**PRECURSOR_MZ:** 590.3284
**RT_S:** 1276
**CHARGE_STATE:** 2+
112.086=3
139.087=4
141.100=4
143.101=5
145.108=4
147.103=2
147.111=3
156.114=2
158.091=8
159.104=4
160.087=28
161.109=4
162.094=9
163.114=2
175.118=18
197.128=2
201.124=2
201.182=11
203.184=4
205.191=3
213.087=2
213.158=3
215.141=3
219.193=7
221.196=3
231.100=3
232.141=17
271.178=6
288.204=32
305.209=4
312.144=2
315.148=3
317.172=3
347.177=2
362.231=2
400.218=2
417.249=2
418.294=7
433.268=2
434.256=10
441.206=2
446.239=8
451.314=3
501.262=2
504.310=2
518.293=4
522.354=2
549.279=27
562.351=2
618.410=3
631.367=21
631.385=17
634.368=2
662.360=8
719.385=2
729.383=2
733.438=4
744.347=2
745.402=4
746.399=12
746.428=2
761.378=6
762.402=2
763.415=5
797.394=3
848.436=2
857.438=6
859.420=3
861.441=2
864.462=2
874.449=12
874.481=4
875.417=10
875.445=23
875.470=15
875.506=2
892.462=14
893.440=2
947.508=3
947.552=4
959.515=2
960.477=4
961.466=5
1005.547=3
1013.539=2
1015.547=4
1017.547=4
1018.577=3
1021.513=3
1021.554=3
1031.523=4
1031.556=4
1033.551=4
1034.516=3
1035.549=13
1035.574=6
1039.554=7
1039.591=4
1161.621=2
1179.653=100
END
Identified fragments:
175.118	y1
288.204	y2
417.249	y3
518.293	y4
631.385	y5
746.399	y6
434.256	b1
549.279	b2
662.360	b3
763.415	b4
892.462	b5
1005.547	b6
158.091	y1-NH3
271.178	y2-NH3
400.218	y3-NH3
501.262	y4-NH3
729.383	y6-NH3
745.402	b4-H2O
874.449	b5-H2O
634.368	a3
864.462	a5
1179.653	precursor
112.086	immonium R-NH3
Candidate sequences:
  (itraq8)-EDLTEIR: 0.99
Formula: C43[13C]7H86N13[15N]O18; Mass error: -2.3 ppm; Explained intensity: 44%; Bond coverage: 6 of 6; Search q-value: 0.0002; Precursor neutral mass: 1178.642 Da; Residues the ladder does not order: none
Probable second peptide in the scan: (itraq8)-LTVDVDGR, 2+, precursor 589.83. Ions: y2 232.141, y4 446.239, b3 618.410, b4 733.438, y7 761.378

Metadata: The biological source of the sample is Mus musculus. Recorded for this sample: material: cultured fibroblast cells; time: 24 h treatment; medium: DMEM with 10% fetal bovine serum; mixed in run: normal NIH-3T3 and Ras-transformed NIH-3T3 cells treated with vehicle (DMSO), geldanamycin, PU-H71 or pochoxime A. The proteins underwent trypsin digestion. The measurements were made on TripleTOF 5600.